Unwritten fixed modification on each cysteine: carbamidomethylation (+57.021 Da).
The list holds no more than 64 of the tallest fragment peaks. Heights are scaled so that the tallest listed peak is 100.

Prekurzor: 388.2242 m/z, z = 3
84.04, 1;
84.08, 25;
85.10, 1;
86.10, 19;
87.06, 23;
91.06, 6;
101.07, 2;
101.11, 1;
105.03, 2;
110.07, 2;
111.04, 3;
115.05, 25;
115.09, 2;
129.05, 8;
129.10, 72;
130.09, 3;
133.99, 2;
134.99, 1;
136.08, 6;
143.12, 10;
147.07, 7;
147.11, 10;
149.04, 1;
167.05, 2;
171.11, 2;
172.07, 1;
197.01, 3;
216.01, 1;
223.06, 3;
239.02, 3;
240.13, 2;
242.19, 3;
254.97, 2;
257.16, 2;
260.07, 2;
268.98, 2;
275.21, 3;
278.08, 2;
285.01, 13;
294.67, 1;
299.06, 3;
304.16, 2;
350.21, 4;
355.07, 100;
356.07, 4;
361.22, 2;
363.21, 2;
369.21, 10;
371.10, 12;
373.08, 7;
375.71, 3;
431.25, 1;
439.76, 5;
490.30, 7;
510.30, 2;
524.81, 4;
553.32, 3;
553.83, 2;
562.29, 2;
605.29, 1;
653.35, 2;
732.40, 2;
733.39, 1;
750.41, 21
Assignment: GGGIKPYSQKK - confident, 99%
Mods: none; Elemental formula: C52H87N15O15; Theoretical neutral mass: 1161.6506 Da; Share of listed intensity explained: 53%; Bond coverage: 9 of 10; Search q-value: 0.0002
Fragment annotation: immonium Q-NH3 84.04, immonium K-NH3 84.08, immonium L/I 86.10, a2 87.06, immonium Q 101.07, immonium K 101.11, b2 115.05, y1-H2O 129.10, y1-NH3 130.09, immonium Y 136.08, y1 147.11, b3 172.07, y2 275.21, y9+++ 350.21, y10+++ 369.21, y6++ 375.71, y7++ 439.76, y4 490.30, b6 510.30, y9++ 524.81, y10++ 553.32, y6-H2O 732.40, y6-NH3 733.39, y6 750.41

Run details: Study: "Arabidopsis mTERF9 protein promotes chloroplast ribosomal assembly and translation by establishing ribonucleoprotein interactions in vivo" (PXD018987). Origin (species): Arabidopsis thaliana. Cleaved with trypsin. Spectra were acquired on Q Exactive.